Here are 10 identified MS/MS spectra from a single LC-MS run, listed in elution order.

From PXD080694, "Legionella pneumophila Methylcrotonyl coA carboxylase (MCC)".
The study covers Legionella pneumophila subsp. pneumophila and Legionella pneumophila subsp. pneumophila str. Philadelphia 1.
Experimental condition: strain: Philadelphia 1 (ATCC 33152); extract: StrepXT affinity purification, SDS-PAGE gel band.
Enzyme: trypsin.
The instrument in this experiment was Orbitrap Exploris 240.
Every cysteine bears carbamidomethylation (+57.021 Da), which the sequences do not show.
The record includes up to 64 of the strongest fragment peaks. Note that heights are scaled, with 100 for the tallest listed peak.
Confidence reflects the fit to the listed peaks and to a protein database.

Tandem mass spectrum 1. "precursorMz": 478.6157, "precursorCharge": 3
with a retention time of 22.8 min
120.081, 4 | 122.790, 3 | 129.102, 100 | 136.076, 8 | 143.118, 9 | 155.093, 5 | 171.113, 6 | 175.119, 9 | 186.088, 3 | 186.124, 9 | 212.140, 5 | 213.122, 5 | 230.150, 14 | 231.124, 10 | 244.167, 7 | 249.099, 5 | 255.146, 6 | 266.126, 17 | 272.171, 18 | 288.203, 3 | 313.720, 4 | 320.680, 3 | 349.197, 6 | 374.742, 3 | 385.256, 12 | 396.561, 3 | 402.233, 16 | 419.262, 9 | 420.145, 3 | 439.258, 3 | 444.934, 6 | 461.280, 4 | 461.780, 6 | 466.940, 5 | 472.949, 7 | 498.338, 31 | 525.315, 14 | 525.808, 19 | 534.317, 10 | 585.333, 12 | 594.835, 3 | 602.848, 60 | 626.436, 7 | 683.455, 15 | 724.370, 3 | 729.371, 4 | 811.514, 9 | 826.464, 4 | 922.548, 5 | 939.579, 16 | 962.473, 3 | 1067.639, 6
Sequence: TKHQQQGKLLPR
Certainty: 98%
Next best: none in contention
Labelled peaks:
175.119: y1
186.088: internal QG
186.124: internal GK
212.140: b2-H2O
213.122: b2-NH3
230.150: b2
255.146: y2-NH3
266.126: internal HQ
272.171: y2
313.720: y5^2+
349.197: b3-H2O
385.256: y3
402.233: y10^3+
444.934: y11^3+
461.780: y8-NH3^2+
498.338: y4
525.808: y9-NH3^2+
534.317: y9^2+
602.848: y10^2+
626.436: y5
683.455: y6
811.514: y7
922.548: y8-NH3
939.579: y8
1067.639: y9

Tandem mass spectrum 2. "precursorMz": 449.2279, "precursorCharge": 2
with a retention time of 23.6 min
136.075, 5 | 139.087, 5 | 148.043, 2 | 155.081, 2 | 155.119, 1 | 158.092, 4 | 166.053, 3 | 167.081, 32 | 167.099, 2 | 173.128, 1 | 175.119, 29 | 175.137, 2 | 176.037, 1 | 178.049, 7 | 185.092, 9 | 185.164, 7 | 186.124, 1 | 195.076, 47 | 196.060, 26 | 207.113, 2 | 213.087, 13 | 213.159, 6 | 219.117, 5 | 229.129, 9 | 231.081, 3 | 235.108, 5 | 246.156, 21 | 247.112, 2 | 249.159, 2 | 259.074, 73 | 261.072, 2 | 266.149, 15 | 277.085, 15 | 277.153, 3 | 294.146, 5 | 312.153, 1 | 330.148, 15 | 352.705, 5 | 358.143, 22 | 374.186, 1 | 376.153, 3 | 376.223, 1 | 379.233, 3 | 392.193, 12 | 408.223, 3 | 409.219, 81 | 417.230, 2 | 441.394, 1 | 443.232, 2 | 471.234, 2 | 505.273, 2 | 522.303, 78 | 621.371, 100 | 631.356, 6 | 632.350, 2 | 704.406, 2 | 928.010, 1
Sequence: EM(ox)VIYAR
Certainty: 99%
Next best: none in contention
Labelled peaks:
136.075: Imm-Y
158.092: y1-NH3
175.119: y1
185.164: internal VI-CO
207.113: internal YA-CO
213.087: b2-CH4SO
213.159: internal VI
219.117: internal M(ox)V-CO
229.129: y2-NH3
235.108: internal YA
246.156: y2
247.112: internal M(ox)V
249.159: internal IY-CO
259.074: b2-H2O
277.085: b2
277.153: internal IY
312.153: b3-CH4SO
358.143: b3-H2O
376.153: b3
376.223: internal VIY
392.193: y3-NH3
409.219: y3
417.230: p-CH4SO^2+
505.273: y4-NH3
522.303: y4
621.371: y5
704.406: y6-CH4SO

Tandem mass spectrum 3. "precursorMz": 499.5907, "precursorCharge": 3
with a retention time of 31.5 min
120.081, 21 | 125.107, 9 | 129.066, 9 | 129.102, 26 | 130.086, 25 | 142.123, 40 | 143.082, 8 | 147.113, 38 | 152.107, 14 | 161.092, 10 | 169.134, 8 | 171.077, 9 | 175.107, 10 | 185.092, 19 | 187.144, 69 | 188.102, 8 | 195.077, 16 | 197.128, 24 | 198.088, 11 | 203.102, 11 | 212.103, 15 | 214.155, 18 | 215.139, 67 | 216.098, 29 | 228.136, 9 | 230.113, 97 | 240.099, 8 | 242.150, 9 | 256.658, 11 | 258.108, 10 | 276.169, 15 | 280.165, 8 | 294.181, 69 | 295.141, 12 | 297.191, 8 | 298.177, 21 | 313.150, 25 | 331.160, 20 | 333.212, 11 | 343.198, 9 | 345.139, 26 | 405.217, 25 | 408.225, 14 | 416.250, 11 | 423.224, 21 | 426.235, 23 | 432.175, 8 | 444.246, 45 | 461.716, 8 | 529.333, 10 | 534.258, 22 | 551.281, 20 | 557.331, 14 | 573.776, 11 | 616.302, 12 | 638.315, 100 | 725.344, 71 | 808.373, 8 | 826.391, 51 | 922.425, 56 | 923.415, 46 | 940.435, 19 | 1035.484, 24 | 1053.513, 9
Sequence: LTTQINTSSQEFK
Certainty: 99%
Next best: none in contention
Labelled peaks:
120.081: Imm-F
129.102: y1-H2O
130.086: y1-NH3
147.113: y1
175.107: internal TT-CO
185.092: internal TT-H2O
187.144: a2
188.102: internal NT-CO
197.128: b2-H2O
198.088: internal NT-H2O
203.102: internal TT
212.103: internal TQ-H2O
214.155: internal QI-CO
215.139: b2
216.098: internal NT
228.136: internal IN
230.113: internal TQ
240.099: internal QE-H2O
242.150: internal QI
258.108: internal QE
276.169: y2-H2O
294.181: y2
298.177: b3-H2O
313.150: internal TTQ-H2O
331.160: internal TTQ
343.198: internal TQI
345.139: internal SQE
405.217: y3-H2O
416.250: a4
423.224: y3
426.235: b4-H2O
432.175: internal SSQE
444.246: b4
461.716: y8-H2O^2+
529.333: a5
534.258: y4-NH3
551.281: y4
557.331: b5
638.315: y5
725.344: y6
826.391: y7
922.425: y8-H2O
923.415: y8-NH3
940.435: y8
1053.513: y9

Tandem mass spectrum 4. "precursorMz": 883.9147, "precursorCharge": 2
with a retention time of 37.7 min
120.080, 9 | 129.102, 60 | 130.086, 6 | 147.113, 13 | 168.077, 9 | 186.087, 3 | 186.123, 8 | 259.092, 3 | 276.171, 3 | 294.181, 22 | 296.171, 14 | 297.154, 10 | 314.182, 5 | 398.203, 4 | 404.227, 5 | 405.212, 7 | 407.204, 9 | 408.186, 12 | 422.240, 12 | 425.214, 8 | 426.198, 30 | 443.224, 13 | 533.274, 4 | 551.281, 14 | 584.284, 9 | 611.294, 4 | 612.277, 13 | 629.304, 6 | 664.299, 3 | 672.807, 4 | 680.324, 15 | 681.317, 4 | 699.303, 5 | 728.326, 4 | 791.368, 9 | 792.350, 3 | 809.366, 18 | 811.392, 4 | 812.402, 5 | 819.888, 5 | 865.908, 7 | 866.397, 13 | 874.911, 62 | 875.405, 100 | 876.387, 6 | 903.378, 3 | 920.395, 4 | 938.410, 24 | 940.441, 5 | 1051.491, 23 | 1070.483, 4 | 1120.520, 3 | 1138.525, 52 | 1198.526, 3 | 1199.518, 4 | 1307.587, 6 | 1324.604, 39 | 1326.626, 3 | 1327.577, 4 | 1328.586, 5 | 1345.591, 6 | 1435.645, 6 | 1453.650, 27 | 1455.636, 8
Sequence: QGKEWSLEEEEQFK
Certainty: 99%
Next best: none in contention
Labelled peaks:
120.080: Imm-F
129.102: y1-H2O
130.086: y1-NH3
147.113: y1
168.077: b2-H2O
186.087: b2
186.123: internal GK
259.092: internal EE
276.171: y2-H2O
294.181: y2
296.171: b3-H2O
297.154: b3-NH3
314.182: b3
404.227: y3-H2O
405.212: y3-NH3
422.240: y3
425.214: b4-H2O
426.198: b4-NH3
443.224: b4
533.274: y4-H2O
551.281: y4
611.294: b5-H2O
612.277: b5-NH3
629.304: b5
664.299: b11-H2O^2+
680.324: y5
699.303: b6-NH3
728.326: b12-H2O^2+
791.368: y12^2+
809.366: y6
819.888: y13^2+
874.911: p-H2O^2+
875.405: p-NH3^2+
920.395: y7-H2O
938.410: y7
1051.491: y8
1070.483: b9-NH3
1120.520: y9-H2O
1138.525: y9
1198.526: b10-H2O
1199.518: b10-NH3
1307.587: y10-NH3
1324.604: y10
1327.577: b11-H2O
1328.586: b11-H2O isotope
1345.591: b11
1435.645: y11-H2O
1453.650: y11
1455.636: b12-H2O

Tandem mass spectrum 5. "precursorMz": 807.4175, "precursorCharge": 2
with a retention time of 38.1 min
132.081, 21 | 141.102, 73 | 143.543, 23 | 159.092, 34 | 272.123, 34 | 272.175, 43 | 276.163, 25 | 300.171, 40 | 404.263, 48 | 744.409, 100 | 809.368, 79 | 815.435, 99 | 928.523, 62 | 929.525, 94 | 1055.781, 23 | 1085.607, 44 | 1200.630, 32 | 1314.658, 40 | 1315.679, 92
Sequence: LWDDGVIAPQDTRK
Certainty: 90%
Next best: none in contention
Labelled peaks:
159.092: Imm-W
272.123: internal DGV
272.175: a2
300.171: b2
404.263: y3
744.409: y6
815.435: y7
928.523: y8
1314.658: y12

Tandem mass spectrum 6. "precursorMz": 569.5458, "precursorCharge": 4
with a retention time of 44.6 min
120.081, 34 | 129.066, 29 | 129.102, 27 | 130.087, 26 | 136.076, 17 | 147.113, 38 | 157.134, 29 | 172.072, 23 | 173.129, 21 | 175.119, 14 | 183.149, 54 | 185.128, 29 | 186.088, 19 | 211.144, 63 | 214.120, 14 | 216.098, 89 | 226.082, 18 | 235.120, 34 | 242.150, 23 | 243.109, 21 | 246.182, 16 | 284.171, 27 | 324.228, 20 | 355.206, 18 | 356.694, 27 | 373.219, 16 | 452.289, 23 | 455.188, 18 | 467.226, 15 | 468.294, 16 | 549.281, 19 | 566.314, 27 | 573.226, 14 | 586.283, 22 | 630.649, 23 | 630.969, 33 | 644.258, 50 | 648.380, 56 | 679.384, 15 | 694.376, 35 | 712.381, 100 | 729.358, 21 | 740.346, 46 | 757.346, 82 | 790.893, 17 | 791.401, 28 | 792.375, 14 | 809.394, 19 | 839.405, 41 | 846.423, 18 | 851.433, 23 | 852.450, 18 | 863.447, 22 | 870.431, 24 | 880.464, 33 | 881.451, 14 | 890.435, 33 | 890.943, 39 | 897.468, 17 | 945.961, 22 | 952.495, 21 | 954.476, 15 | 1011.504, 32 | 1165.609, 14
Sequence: TNVPHIFAIGDVNGQPM(ox)LAHK
Certainty: 98%
Next best: none in contention
Labelled peaks:
120.081: Imm-F
129.102: y1-H2O
130.087: y1-NH3
147.113: y1
216.098: b2
242.150: internal AIG
284.171: y2
355.206: y3
356.694: y6^2+
468.294: y4
549.281: b5
648.380: y6-CH4SO
712.381: y6
863.447: b8-NH3
880.464: b8
897.468: y8
1011.504: y9
1165.609: b11

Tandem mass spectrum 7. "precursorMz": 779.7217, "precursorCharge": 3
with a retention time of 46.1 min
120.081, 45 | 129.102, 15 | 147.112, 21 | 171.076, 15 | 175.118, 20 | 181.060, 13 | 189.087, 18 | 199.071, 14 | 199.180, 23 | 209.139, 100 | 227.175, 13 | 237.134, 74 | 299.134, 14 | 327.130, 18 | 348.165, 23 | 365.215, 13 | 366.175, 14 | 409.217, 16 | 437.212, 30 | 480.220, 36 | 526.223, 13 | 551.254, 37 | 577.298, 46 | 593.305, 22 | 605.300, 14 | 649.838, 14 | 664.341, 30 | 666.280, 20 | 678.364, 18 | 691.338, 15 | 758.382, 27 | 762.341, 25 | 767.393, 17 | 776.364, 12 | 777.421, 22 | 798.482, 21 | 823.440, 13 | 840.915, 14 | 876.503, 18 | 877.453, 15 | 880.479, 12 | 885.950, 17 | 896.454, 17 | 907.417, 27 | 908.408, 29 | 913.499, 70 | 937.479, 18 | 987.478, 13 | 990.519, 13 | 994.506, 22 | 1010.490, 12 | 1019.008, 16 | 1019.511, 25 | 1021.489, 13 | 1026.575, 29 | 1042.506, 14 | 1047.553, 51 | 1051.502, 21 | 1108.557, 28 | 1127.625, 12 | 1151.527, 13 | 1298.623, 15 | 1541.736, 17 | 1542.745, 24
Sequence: HVEVQIM(ox)ADNHGNVVNLFER
Certainty: 99%
Next best: none in contention
Labelled peaks:
120.081: Imm-F
175.118: y1
209.139: a2
237.134: b2
348.165: b3-H2O
366.175: b3
593.305: b5
649.838: y11^2+
678.364: y5
758.382: p-CH4SO^3+
777.421: y6
876.503: y7
907.417: b8-NH3
990.519: y8
1021.489: b9-H2O
1042.506: y18-NH3^2+
1047.553: y9

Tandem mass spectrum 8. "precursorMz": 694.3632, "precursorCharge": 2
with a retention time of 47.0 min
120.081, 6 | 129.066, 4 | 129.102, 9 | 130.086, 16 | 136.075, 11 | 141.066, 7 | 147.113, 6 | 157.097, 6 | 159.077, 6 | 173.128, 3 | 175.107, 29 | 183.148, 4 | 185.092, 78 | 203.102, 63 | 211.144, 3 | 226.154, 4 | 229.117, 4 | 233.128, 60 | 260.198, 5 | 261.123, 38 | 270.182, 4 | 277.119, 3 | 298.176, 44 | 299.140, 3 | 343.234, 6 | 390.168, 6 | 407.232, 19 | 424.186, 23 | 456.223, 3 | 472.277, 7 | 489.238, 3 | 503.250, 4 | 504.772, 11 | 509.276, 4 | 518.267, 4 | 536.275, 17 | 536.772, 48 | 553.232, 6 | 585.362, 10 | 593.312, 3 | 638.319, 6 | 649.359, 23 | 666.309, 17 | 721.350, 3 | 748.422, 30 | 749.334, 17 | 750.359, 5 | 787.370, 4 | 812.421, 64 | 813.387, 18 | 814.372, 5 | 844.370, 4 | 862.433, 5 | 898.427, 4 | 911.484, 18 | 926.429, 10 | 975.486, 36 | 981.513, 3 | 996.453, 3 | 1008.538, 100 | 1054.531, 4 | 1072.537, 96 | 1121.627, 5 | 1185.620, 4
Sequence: TTIPYYLEM(ox)IK
Certainty: 99%
Next best: none in contention
Labelled peaks:
129.102: y1-H2O
130.086: y1-NH3
136.075: Imm-Y
147.113: y1
175.107: a2
183.148: internal IP-CO
185.092: b2-H2O
203.102: b2
211.144: internal IP
233.128: internal PY-CO
260.198: y2
261.123: internal PY
298.176: b3-H2O
343.234: y3-CH4SO
390.168: internal LEM(ox)
407.232: y3
424.186: internal PYY
472.277: y4-CH4SO
503.250: internal LEM(ox)I
504.772: y8-CH4SO^2+
518.267: y4-H2O
536.275: y4
536.772: y8^2+
553.232: internal YLEM(ox)
585.362: y5-CH4SO
593.312: y9^2+
649.359: y5
666.309: internal PYYLE
721.350: b6-H2O
748.422: y6-CH4SO
812.421: y6
911.484: y7-CH4SO
975.486: y7
1008.538: y8-CH4SO
1054.531: y8-H2O
1072.537: y8
1121.627: y9-CH4SO
1185.620: y9

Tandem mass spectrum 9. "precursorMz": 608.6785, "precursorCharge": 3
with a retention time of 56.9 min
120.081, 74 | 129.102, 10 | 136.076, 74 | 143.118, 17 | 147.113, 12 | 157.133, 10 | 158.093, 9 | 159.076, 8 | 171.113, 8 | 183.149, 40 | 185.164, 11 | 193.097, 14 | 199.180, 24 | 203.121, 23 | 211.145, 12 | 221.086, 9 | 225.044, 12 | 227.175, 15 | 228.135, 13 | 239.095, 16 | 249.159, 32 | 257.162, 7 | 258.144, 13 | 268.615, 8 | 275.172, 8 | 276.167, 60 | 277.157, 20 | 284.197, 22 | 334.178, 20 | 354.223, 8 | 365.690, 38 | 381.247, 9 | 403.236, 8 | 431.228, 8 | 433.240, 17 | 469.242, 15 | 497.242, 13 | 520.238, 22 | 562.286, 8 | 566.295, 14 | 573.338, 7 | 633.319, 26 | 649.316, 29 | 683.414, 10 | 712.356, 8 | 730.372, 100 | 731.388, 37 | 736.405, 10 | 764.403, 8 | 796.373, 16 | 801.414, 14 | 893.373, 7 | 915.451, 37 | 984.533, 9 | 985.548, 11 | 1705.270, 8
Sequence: ILGLGLSAALNAPIEDTR
Certainty: 90%
Next best: none in contention
Labelled peaks:
158.093: y1-NH3
199.180: a2
227.175: b2
228.135: internal GLG
258.144: internal GLS
276.167: y2
284.197: b3
365.690: y6^2+
520.238: y4
633.319: y5
712.356: y6-H2O
730.372: y6
801.414: y7
915.451: y8

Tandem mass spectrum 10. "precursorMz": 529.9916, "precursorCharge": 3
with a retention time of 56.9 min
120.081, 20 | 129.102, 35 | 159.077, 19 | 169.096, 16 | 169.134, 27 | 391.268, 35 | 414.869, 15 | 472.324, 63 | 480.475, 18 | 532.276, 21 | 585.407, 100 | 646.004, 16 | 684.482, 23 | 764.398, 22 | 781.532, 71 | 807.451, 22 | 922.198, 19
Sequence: FKPSYLAPVIALLR
Certainty: 90%
Next best: none in contention
Labelled peaks:
120.081: Imm-F
169.096: internal AP
391.268: y7^2+
472.324: y4
532.276: internal PSYLA
585.407: y5
684.482: y6
781.532: y7
807.451: b7